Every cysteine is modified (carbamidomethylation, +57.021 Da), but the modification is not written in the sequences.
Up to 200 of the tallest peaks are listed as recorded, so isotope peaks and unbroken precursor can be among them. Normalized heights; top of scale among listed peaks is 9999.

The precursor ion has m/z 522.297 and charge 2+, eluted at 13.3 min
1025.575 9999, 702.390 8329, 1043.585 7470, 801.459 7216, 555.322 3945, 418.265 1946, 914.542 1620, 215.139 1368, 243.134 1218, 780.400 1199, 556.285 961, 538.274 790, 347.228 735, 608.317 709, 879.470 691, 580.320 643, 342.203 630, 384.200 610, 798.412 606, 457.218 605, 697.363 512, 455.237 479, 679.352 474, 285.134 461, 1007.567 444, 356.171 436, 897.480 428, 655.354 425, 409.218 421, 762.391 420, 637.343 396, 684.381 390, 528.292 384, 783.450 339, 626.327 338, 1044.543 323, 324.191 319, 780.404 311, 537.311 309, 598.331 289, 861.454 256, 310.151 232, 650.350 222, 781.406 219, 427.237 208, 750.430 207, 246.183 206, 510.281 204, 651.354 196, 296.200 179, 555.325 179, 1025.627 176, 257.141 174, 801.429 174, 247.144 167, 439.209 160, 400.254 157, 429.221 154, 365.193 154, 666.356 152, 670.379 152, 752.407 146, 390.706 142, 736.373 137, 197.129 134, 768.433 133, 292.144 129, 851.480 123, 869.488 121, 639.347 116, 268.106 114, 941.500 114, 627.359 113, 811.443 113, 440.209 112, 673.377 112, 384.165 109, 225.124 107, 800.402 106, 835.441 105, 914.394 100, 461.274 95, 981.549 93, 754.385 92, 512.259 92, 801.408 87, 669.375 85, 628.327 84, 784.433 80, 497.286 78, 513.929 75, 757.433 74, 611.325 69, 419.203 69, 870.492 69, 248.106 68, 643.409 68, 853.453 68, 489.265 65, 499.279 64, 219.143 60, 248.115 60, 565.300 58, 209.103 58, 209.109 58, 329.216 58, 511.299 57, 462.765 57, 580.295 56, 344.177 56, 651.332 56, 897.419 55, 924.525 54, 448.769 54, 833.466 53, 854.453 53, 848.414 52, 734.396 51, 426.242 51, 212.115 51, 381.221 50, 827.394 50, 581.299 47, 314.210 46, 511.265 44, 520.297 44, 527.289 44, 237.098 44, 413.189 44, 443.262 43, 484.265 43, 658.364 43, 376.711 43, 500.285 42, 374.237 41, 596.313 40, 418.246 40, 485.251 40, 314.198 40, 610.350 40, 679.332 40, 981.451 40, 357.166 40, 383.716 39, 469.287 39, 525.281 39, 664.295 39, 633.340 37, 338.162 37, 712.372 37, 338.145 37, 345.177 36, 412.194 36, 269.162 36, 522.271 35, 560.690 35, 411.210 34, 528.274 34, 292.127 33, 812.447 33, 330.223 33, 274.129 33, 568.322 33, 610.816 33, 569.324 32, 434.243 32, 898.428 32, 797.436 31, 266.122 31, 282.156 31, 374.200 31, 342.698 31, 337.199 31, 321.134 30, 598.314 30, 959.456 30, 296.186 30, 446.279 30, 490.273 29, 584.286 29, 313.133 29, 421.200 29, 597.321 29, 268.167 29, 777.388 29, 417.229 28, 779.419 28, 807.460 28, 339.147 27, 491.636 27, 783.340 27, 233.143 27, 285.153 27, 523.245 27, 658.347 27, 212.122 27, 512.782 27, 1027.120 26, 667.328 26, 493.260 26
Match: ELVFHATVK, confident
Chemical formula: C49H78N12O13; Matched intensity: 59%; Order taken from the database: none
Labelled peaks: y2 = 246.183 | y3 = 347.228 | y4 = 418.265 | y5 = 555.325 | y6 = 702.390 | y7 = 801.459 | y8 = 914.542 | b2 = 243.134 | b3 = 342.203 | b4 = 489.265 | b5 = 626.327 | b6 = 697.363 | b7 = 798.412 | b8 = 897.480 | y3-H2O = 329.216 | y4-H2O = 400.254 | y5-H2O = 537.311 | y5-H2O 2+ = 269.162 | y6-H2O = 684.381 | y6-H2O 2+ = 342.698 | y7-H2O = 783.450 | y7-NH3 = 784.433 | y8-H2O 2+ = 448.769 | b2-H2O = 225.124 | b3-H2O = 324.191 | b5-H2O = 608.317 | b6-H2O = 679.352 | b7-H2O = 780.404 | b7-H2O 2+ = 390.706 | b8-H2O = 879.470 | a2 = 215.139 | a3 = 314.210 | a4 = 461.274 | a5 = 598.331 | a8 = 869.488 | precursor = 1043.585 | HA internal = 209.103 | VF internal = 247.144 | FH-CO internal = 257.141 | FH internal = 285.134 | HAT internal = 310.151 | FHA internal = 356.171 | VFH internal = 384.200 | HATV internal = 409.218 | VFHA internal = 455.237 | FHAT internal = 457.218 | LVFH internal = 497.286 | b4 isotope = 490.273 | b7-H2O isotope = 781.406 | a8 isotope = 870.492

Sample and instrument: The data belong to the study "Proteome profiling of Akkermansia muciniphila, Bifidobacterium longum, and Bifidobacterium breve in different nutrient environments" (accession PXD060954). The sample was sourced from Akkermansia muciniphila ATCC BAA-835. The study asks how glycans shape growth and protein expression of Akkermansia muciniphila, Bifidobacterium breve and Bifidobacterium longum in monoculture and pairwise co-culture. Cultures were grown anaerobically for 24 h in BHI base medium alone or with glucose + N-acetylglucosamine, mucin or arabinoxylan, with three biological replicates each, and analysed by label-free proteomics. Sample conditions: strain: ATCC BAA-835; treatment: monoculture; medium: BHI base medium; material: cell pellet; time: 24 h. Digestion enzyme: trypsin. MS instrument: timsTOF Pro.